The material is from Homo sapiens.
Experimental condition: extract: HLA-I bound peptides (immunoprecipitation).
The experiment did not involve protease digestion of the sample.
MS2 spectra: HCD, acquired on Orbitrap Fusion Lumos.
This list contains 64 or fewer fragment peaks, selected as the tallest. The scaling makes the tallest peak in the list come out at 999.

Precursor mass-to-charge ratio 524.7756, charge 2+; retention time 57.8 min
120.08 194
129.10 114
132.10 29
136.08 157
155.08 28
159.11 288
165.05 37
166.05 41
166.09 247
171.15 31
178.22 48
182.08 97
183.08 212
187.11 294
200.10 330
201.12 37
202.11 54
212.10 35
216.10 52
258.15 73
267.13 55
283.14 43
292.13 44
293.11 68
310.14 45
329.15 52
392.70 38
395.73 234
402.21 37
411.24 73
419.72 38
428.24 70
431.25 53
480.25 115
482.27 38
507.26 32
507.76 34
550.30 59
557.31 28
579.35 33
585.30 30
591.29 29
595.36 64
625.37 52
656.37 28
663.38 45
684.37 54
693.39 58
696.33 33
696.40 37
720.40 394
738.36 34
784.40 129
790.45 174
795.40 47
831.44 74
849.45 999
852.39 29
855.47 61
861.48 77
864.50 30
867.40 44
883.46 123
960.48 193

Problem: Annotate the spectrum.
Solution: 120.08 (Imm-F), 166.09 (y_1), 183.08 (b_2-NH3), 200.10 (b_2), 329.15 (b_3), 392.70 (b_7++), 480.25 (y_8-H2O++), 550.30 (y_4), 663.38 (y_5), 720.40 (y_6), 784.40 (b_7), 831.44 (y_7-H2O), 849.45 (y_7), 855.47 (a_8), 883.46 (b_8), 960.48 (y_8-NH3)

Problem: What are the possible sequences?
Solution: AQEGLREVF
Conf.: 99%
Probably co-isolated: SVAPNAKITF, 2+, precursor 524.30. Ions: 187.11 (b_2), 258.15 (b_3), 267.13 (y_2), 579.35 (y_5), 693.39 (y_6), 790.45 (y_7), 861.48 (y_8)